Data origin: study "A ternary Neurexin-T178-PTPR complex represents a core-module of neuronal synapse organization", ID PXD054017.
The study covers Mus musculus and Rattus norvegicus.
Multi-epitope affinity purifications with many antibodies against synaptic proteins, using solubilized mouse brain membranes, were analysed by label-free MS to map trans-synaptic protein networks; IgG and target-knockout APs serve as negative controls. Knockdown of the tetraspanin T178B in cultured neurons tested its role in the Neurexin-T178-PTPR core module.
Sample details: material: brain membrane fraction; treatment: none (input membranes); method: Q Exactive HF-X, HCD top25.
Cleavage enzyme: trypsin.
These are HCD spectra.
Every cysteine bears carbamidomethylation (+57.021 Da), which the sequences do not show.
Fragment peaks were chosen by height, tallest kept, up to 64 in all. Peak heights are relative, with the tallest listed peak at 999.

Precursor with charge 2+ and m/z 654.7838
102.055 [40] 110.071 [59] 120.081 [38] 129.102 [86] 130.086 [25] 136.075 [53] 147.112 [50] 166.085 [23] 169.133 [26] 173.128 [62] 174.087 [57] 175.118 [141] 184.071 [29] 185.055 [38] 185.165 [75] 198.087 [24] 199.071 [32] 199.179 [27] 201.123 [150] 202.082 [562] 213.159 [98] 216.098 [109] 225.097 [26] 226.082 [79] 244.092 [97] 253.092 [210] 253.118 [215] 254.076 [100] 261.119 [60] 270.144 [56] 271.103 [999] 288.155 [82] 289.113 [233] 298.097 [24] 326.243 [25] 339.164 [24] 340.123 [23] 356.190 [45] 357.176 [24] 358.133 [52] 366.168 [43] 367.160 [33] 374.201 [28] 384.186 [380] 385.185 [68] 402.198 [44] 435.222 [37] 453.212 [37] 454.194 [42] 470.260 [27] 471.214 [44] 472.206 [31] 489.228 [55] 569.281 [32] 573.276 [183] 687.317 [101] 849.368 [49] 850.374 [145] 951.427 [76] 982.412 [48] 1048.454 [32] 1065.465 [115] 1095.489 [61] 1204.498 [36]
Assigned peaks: 175.118: y1 +R | 573.276: y4 +PWD | 687.317: y5 +N | 850.374: y6 +Y | 951.427: y7 +T | 1065.465: y8 +N | 244.092: b2 +NE | 358.133: b3 +N | 1048.454: y8-NH3 | 226.082: b2-H2O | 340.123: b3-H2O | 216.098: a2 | 102.055: immonium E | 136.075: immonium Y
Rank 1: NENTYNPWDR
Conf.: 99%
Competing matches: none
Modifications: none
Elemental formula: C56H77N17O20
Calculated monoisotopic mass: 1307.5531 Da
Precursor error: -0.0 ppm
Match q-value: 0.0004
Organism: Mus musculus
Observed mass: 1307.553 Da